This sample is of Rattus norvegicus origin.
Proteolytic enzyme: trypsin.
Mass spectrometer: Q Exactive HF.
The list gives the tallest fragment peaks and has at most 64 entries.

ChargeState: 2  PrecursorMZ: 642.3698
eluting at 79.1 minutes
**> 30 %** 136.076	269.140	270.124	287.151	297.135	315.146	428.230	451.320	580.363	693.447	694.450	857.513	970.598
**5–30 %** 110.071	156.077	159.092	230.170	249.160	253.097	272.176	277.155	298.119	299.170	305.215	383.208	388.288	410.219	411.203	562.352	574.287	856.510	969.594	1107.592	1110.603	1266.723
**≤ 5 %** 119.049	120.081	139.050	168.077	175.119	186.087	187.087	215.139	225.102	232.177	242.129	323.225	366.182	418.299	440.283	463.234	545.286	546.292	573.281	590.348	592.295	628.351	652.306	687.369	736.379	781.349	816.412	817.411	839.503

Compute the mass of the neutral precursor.
The expression (m/z − 1.00728) × 2 evaluates to 1282.725 Da.

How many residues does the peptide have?
Its length is 7 residues.

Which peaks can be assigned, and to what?
451.320 -> y1 +K(tmtpro), 580.363 -> y2 +E, 693.447 -> y3 +L, 856.510 -> y4 +Y, 969.594 -> y5 +L, 315.146 -> b2 +QW, 428.230 -> b3 +L, 562.352 -> y2-H2O, 297.135 -> b2-H2O, 298.119 -> b2-NH3, 410.219 -> b3-H2O, 411.203 -> b3-NH3, 573.281 -> b4-H2O, 287.151 -> a2, 249.160 -> int(LY-CO), 277.155 -> int(LY), 463.234 -> int(WLY), 136.076 -> immonium Y, 159.092 -> immonium W, 305.215 -> tag ion

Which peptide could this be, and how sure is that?
QWLYLEK(tmtpro) (0.99)

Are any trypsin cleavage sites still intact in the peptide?
None.

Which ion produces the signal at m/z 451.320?
The peak at m/z 451.320 is assigned to y1, which represents the last residue (K), charge 1+.

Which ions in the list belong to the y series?
y1, y2, y3, y4 and y5.